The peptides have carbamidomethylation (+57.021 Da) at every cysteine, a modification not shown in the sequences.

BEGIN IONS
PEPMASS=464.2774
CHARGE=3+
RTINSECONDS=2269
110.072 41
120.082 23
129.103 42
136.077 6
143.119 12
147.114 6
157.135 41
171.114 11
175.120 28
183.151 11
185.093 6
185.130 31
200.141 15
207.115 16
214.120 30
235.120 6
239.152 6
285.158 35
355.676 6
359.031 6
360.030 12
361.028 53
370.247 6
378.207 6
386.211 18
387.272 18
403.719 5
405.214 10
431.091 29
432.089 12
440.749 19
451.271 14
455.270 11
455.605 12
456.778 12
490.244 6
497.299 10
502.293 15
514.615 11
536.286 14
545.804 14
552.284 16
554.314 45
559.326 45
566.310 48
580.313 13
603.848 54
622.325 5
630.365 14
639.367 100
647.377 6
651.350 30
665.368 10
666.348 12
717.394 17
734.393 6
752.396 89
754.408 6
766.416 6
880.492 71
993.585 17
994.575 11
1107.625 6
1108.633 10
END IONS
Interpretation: IAVNIKTAEIYR - near certain, 99%
Error: +8.9 ppm
Bond coverage: 10 of 11
Species: Homo sapiens
Matched peaks: {"y11++": 639.367, "y6": 752.396, "y7": 880.492, "y10++": 603.848, "y9++": 554.314, "a2": 157.135, "internal-AVN": 285.158, "b2": 185.130, "y5": 651.350, "internal-VN": 214.120, "y1": 175.120, "y7++": 440.749, "y8": 993.585, "y3": 451.271, "y11-H2O++": 630.365, "y9-NH3++": 545.804, "y4": 580.313, "internal-AV-CO": 143.119, "internal-AV": 171.114, "y8++": 497.299, "y9": 1107.625, "imm(Y)": 136.077, "y6-H2O": 734.393}

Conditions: The sample was sourced from Homo sapiens. The method of fragmentation was HCD.